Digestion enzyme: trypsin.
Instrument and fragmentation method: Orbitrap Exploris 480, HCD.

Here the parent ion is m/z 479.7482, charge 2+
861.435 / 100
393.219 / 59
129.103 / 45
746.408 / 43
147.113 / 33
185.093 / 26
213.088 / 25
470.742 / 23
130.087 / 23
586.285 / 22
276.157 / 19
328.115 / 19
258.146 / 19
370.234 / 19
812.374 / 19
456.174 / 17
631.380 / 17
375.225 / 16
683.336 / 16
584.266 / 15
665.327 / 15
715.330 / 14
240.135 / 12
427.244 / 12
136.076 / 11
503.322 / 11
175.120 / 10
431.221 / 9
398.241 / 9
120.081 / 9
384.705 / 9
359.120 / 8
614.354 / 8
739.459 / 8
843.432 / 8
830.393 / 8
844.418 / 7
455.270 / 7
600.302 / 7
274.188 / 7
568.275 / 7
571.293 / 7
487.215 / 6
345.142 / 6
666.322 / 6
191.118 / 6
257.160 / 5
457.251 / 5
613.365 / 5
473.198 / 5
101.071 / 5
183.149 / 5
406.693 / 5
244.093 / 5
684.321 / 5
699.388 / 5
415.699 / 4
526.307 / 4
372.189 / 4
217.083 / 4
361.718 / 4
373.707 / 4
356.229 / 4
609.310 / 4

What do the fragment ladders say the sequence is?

The precursor sits at m/z 479.7482 with charge 2+, so the neutral mass is 957.482 Da.

Series: y; read from: C-terminus; start: water plus a proton (19.018):
y1 147.113: +128.095 = K
y2 276.157: +129.044 = E
y3 375.225: +99.068 = V
y4 503.322: +128.097 = K
y5 631.380: +128.058 = Q
y6 746.408: +115.028 = D
y7 861.435: +115.027 = D
Subtract the last y ion from the whole peptide (MH+): 97.05 = P

In the b series, reading runs from the N-terminus and begins at a proton (1.007):
b2 213.088: +212.081 = a gap consistent with D + P
b3 328.115: +115.027 = D
b4 456.174: +128.059 = Q
b5 584.266: +128.092 = K
b6 683.336: +99.070 = V
b7 812.374: +129.038 = E
Final b -> MH+ less water: 128.10 = K

The peptide assignment is PDDQKVEK, for which the calculated mass is 957.477 Da.

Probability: 99%
Explained peaks: 101.071 Q immonium | 129.103 y1-H2O | 130.087 y1-NH3 | 147.113 y1 | 185.093 a2 | 213.088 b2 | 244.093 internal DQ | 257.160 internal QK | 258.146 y2-H2O | 276.157 y2 | 328.115 b3 | 356.229 internal QKV | 359.120 internal DDQ | 372.189 internal DQK | 373.707 y6++ | 375.225 y3 | 406.693 b7++ | 431.221 y7++ | 456.174 b4 | 470.742 precursor-H2O++ | 487.215 internal DDQK | 503.322 y4 | 584.266 b5 | 613.365 y5-H2O | 614.354 y5-NH3 | 631.380 y5 | 665.327 b6-H2O | 683.336 b6 | 746.408 y6 | 812.374 b7 | 861.435 y7